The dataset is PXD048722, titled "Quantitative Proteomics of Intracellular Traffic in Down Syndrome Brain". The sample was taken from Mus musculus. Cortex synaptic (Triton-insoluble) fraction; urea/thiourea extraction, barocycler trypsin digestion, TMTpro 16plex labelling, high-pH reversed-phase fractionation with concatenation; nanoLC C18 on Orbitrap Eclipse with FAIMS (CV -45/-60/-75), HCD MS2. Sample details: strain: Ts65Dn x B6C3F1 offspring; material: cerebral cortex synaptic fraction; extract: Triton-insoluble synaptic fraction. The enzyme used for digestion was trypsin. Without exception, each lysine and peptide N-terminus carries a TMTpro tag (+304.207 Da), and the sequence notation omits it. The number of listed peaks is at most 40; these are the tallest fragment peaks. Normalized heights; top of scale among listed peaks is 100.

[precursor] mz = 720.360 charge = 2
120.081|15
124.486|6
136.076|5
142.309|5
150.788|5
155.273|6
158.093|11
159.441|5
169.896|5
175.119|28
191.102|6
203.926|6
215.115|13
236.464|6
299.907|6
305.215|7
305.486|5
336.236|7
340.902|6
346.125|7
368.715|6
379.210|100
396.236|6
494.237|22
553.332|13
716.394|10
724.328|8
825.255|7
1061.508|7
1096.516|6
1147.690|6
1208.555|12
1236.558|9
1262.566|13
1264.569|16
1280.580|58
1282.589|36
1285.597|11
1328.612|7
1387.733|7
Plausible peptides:
- TFYTEDFGR (almost certain)
Chemical formula: C60[13C]7H95N13[15N]2O20 | Theoretical neutral mass: 1438.7053 Da | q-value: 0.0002 | Source protein: Apical junction component 1 homolog (Ajm1, A2AJA9) | Position in protein: 373-381 | Organism: Mus musculus | Measured neutral mass: 1438.705 Da
Explained peaks:
120.081|15 <immonium F>
124.486|6 <unassigned>
136.076|5 <immonium Y>
142.309|5 <unassigned>
150.788|5 <unassigned>
155.273|6 <unassigned>
158.093|11 <y1-NH3>
159.441|5 <unassigned>
169.896|5 <unassigned>
175.119|28 <y1>
191.102|6 <unassigned>
203.926|6 <unassigned>
215.115|13 <y2-NH3>
236.464|6 <unassigned>
299.907|6 <unassigned>
305.215|7 <cleaved tag>
305.486|5 <unassigned>
336.236|7 <unassigned>
340.902|6 <unassigned>
346.125|7 <int(TED)>
368.715|6 <unassigned>
379.210|100 <y3>
396.236|6 <unassigned>
494.237|22 <y4>
553.332|13 <b2>
716.394|10 <b3>
724.328|8 <y6>
825.255|7 <unassigned>
1061.508|7 <b6>
1096.516|6 <unassigned>
1147.690|6 <unassigned>
1208.555|12 <unassigned>
1236.558|9 <unassigned>
1262.566|13 <unassigned>
1264.569|16 <unassigned>
1280.580|58 <unassigned>
1282.589|36 <unassigned>
1285.597|11 <unassigned>
1328.612|7 <unassigned>
1387.733|7 <unassigned>